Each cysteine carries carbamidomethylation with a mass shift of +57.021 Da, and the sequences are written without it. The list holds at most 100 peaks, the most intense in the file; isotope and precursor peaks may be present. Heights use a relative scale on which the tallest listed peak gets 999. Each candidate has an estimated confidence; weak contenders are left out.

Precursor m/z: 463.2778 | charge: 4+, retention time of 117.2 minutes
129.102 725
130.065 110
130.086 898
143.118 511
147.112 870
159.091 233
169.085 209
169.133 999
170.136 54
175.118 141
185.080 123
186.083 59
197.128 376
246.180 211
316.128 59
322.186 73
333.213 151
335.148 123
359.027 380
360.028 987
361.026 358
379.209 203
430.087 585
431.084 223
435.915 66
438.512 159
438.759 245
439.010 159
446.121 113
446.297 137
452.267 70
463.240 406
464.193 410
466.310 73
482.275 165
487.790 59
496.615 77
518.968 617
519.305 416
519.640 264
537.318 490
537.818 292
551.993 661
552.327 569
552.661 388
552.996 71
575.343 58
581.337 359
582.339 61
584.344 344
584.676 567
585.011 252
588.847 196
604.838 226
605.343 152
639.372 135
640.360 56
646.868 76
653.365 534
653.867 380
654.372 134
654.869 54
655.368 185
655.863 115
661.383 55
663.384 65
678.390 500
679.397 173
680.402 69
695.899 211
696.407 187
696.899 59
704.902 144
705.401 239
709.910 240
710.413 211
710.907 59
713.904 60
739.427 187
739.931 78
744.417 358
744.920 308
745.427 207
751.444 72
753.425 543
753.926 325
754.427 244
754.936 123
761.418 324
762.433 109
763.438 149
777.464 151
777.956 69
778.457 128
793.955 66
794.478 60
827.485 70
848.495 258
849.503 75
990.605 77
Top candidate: VPVIRPDVAK[Methyl]WELSVK [probable, 90%]
Theoretical neutral mass: 1849.0826 Da | Precursor error: -0.2 ppm | Intensity explained: 49% | Protein: Propionyl-CoA carboxylase alpha chain, mitochondrial (Pcca, Q91ZA3) | Location: 545-560 | Neutral mass: 1849.082 Da | Stretches of unproven order: I4-D7
Ion assignments:
* 147.112 = y1
* 246.180 = y2
* 333.213 = y3
* 446.297 = y4
* 575.343 = y5
* 761.418 = y6
* 452.267 = y7++
* 487.790 = y8++
* 537.318 = y9++
* 777.956 = y13++
* 518.968 = y13+++
* 827.485 = y14++
* 551.993 = y14+++
* 584.344 = y15+++
* 438.512 = y15++++
* 197.128 = b2
* 777.464 = b7
* 129.102 = y1-H2O
* 130.086 = y1-NH3
* 793.955 = b14-H2O++
* 169.133 = a2
* 466.310 = internal-PVIR
* 482.275 = internal-IRPD
* 678.390 = internal-PVIRPD
* 159.091 = Imm-W
* 170.136 = a2 13C
* 438.759 = y15++++ 13C
* 439.010 = y15++++ 13C2
* 519.305 = y13+++ 13C
* 519.640 = y13+++ 13C2
* 537.818 = y9++ 13C
* 552.327 = y14+++ 13C
* 552.661 = y14+++ 13C2
* 552.996 = y14+++ 13C3
* 584.676 = y15+++ 13C
* 585.011 = y15+++ 13C2
* 679.397 = internal-PVIRPD 13C
* 680.402 = internal-PVIRPD 13C2
* 778.457 = y13++ 13C

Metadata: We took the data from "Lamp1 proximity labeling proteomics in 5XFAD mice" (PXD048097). Sample organism: Mus musculus. The protease used was trypsin. Spectra were acquired by HCD fragmentation; the instrument was Q Exactive.